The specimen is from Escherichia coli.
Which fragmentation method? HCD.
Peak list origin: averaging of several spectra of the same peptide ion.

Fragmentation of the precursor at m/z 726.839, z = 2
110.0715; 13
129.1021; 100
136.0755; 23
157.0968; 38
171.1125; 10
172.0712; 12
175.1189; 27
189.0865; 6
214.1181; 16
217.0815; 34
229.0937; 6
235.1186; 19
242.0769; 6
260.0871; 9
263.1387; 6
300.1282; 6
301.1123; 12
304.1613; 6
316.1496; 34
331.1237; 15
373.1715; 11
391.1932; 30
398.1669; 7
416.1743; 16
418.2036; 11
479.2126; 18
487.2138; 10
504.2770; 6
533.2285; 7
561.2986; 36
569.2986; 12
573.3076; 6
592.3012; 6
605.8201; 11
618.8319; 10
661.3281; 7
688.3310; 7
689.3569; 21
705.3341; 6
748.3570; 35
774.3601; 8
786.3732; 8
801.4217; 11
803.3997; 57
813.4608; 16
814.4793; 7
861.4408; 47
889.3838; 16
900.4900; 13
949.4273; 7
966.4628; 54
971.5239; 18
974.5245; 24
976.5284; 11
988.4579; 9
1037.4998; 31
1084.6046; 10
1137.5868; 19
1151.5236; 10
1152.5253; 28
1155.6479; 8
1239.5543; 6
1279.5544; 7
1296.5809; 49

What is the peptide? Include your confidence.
{"[Carbamyl]-IGSDAYNQGLSER": 0.99}

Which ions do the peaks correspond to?
129.1021 a1, 136.0755 immonium Y, 157.0968 b1, 171.1125 GL internal, 175.1189 y1, 189.0865 SE-CO internal, 214.1181 b2, 217.0815 SE internal, 242.0769 GSD-H2O internal, 260.0871 GSD internal, 300.1282 NQG internal, 304.1613 y2, 331.1237 GSDA internal, 391.1932 y3, 398.1669 b4-H2O, 416.1743 b4, 487.2138 b5, 504.2770 y4, 561.2986 y5, 689.3569 y6, 786.3732 y7-NH3, 803.3997 y7, 966.4628 y8, 1037.4998 y9, 1152.5253 y10, 1239.5543 y11, 1279.5544 y12-NH3, 1296.5809 y12

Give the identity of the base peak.
m/z 129.1021, ion a1, the first residue (I), charge 1+, minus CO.

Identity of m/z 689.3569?
It is y6 at m/z 689.3569: the last 6 residues (QGLSER), charge 1+.

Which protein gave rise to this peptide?
Outer membrane protein A (ompA, P0A910), residues 264 to 276.

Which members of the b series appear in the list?
b1, b2, b4 and b5.